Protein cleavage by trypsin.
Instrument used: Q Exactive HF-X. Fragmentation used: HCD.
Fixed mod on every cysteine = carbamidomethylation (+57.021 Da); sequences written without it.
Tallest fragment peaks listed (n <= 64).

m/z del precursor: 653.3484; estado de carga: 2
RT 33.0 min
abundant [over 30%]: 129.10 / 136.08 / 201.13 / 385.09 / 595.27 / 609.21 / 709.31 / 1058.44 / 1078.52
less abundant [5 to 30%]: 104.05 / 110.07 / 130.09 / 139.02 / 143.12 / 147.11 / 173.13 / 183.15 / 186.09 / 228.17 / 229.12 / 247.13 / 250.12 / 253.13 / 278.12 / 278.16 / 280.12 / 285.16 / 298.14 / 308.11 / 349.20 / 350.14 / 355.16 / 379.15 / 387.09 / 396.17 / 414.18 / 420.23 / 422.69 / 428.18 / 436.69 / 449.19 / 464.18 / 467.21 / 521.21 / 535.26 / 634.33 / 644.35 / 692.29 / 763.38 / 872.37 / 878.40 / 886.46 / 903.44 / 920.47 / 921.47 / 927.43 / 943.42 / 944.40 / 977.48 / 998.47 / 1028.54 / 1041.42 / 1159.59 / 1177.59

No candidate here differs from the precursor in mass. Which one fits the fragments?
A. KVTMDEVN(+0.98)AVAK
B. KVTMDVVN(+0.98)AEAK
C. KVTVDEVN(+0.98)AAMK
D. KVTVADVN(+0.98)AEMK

KVTVDEVN(+0.98)AAMK, option C.

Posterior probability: 0.99
Annotation:
129.10,y1-H2O+
1078.52,y10+
420.23,y4+
147.11,y1+
535.26,y5+
878.40,y8+
228.17,b2+
1177.59,y11+
977.48,y9+
278.16,y2+
349.20,y3+
130.09,y1-NH3+
634.33,y6+
1028.54,b10+
886.46,b8+
763.38,y7+
1159.59,b11+
104.05,immonium M